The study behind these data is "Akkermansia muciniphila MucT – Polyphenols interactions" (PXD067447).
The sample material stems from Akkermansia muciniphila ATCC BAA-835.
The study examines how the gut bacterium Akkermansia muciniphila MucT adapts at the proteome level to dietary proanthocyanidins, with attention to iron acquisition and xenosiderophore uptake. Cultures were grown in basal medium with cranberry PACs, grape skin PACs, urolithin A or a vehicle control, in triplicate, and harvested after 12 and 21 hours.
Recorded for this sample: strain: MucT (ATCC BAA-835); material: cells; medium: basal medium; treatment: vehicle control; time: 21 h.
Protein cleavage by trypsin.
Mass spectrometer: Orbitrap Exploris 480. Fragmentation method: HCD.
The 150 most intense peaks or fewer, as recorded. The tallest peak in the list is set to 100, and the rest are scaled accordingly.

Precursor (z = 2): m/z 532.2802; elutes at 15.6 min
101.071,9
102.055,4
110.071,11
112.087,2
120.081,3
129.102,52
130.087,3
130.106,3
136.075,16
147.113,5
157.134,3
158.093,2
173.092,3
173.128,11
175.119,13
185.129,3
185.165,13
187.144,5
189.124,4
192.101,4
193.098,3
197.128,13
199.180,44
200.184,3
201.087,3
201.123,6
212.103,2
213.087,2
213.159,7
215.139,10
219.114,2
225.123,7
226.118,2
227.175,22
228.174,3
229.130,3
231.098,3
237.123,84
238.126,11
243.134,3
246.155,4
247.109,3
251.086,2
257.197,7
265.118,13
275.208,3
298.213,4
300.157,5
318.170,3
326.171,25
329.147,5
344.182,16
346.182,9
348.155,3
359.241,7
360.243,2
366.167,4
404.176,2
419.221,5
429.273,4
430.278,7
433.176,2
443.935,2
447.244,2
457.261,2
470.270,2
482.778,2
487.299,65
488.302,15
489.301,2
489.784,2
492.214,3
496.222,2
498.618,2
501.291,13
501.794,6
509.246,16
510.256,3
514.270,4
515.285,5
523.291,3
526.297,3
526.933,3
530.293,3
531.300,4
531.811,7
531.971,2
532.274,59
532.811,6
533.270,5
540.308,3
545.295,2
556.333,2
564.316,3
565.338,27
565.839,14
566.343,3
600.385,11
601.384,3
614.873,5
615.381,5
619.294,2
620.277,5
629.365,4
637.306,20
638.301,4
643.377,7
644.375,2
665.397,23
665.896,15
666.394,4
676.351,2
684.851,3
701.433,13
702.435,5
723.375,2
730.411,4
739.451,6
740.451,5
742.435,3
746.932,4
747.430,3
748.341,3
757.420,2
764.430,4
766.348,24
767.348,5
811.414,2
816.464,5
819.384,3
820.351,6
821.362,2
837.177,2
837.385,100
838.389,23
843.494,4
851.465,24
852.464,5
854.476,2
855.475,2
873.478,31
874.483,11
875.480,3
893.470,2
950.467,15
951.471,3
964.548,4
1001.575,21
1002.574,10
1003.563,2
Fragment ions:
y1 175.119
y3 346.182
y4 509.246
y5 637.306
y6 766.348
y7 837.385
y8 950.467
b2 227.175
b3 298.213
y1-NH3 158.093
y5-NH3 620.277
y6-H2O 748.341
y7-NH3 820.351
a2 199.180
AEQ internal 329.147
imm Q 101.071
imm E 102.055
imm R-NH3 112.087
imm Y 136.075
a2 13C 200.184
y6 13C 767.348
y7 13C 838.389
y8 13C 951.471
Best match: LLAEQYGNR
Match probability: 99%
Calculated monoisotopic mass: 1062.5458 Da; Error: +0.0 ppm; Intensity explained: 27%; Cleavages seen: 7 of 8; Source protein: Oxidoreductase domain protein (Amuc_1216, B2URF6); Residues: 84-92; Neutral mass: 1062.546 Da; Order taken from the database: G7-N8
Likely co-fragmented peptide: TYTVKKGDTLGAIAR, charge 3, m/z 531.97; its peaks: y2 246.155, b2 265.118, y3 359.241, b3 366.167, y4 430.278, y5 487.299, y6 600.385, y7 701.433, y9 873.478, b8 893.470, y10 1001.575